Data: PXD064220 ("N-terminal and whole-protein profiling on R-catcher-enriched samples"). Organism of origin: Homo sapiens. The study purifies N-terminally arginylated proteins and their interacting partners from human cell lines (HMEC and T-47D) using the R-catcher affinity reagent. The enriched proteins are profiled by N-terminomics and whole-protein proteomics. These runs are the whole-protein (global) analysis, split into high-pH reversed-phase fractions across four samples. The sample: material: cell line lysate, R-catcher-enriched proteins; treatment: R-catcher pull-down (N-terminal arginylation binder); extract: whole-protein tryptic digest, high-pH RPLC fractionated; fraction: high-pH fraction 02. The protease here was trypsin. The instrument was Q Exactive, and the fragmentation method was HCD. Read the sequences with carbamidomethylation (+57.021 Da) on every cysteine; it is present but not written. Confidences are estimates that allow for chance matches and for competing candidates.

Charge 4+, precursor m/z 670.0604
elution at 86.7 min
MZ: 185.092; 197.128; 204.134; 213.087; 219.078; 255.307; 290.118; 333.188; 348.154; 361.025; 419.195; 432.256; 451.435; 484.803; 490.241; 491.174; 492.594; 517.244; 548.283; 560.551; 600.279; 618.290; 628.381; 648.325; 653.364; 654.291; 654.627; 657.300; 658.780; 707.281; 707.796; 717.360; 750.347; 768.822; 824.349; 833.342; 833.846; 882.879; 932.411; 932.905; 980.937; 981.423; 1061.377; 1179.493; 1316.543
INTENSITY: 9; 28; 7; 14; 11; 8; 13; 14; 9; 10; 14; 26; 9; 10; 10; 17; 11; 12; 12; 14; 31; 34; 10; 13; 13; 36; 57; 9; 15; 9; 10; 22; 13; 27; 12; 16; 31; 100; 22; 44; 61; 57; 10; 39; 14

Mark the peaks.
* 548.28 = y4
* 750.35 = y6 +SD
* 1179.49 = y10
* 1316.54 = y11 +H
* 658.78 = y11^2+
* 768.82 = y13^2+ +GY
* 833.34 = y14^2+ +E
* 882.88 = y15^2+ +V
* 932.41 = y16^2+ +V
* 980.94 = y17^2+ +P
* 654.29 = y17^3+
* 348.15 = b3 +SIM(ox)
* 419.20 = b4 +A
* 618.29 = b7 +AAG
* 717.36 = b8 +V
* 600.28 = b7-H2O
* 653.36 = b8-CH4SO
* 197.13 = int VP
* 219.08 = int M(ox)A
* 290.12 = int M(ox)AA
* 654.63 = y17^3+ 13C
* 932.91 = y16^2+ 13C

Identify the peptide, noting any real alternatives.
SIM(ox)AAAGVPVVEGYHGEDQSDQCLK
Conf.: 0.99
Could also be: nothing close

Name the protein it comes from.
Methylcrotonoyl-CoA carboxylase subunit alpha, mitochondrial (MCCC1, Q96RQ3), residues 168 to 192.

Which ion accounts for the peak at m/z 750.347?
At m/z 750.347 the ion is y6, which denotes the last 6 residues (SDQCLK), charge 1+.